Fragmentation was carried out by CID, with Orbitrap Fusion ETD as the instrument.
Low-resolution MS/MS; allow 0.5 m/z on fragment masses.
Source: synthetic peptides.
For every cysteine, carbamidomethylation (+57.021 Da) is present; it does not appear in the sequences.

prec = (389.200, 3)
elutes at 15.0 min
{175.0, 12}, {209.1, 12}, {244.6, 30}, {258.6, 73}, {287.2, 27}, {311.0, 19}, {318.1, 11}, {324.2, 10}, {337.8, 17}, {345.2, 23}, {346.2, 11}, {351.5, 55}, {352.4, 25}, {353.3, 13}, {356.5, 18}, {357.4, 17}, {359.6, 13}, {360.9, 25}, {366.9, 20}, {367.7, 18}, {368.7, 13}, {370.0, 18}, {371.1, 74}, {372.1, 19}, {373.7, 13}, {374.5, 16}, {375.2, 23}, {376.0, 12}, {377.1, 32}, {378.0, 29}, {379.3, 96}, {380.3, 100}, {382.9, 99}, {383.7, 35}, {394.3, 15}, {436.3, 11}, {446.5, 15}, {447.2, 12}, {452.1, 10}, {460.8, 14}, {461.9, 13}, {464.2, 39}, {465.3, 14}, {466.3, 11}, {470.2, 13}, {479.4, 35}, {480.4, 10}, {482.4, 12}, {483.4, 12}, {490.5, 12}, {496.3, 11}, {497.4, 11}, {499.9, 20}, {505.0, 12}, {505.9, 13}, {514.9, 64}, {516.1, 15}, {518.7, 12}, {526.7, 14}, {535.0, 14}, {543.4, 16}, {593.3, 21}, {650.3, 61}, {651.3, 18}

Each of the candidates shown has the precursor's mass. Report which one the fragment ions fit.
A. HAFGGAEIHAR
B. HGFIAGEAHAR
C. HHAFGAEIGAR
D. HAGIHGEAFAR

(D)
The matched b and y ions number 10 for A, 7 for B, 9 for C and 15 for D.

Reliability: 0.99
Marked peaks: 379.3 is b_4; 258.6 is b_5++ or b_8+++; 514.9 is y_10++; 650.3 is y_6; 351.5 is b_7++; 464.2 is y_4; 479.4 is y_9++; 287.2 is b_6++; 593.3 is y_5; 651.3 is y_6 isotope; 516.1 is b_5; 394.3 is y_7++; 465.3 is y_4 isotope; 460.8 is b_9++; 209.1 is b_2; 175.0 is y_1; 496.3 is b_10++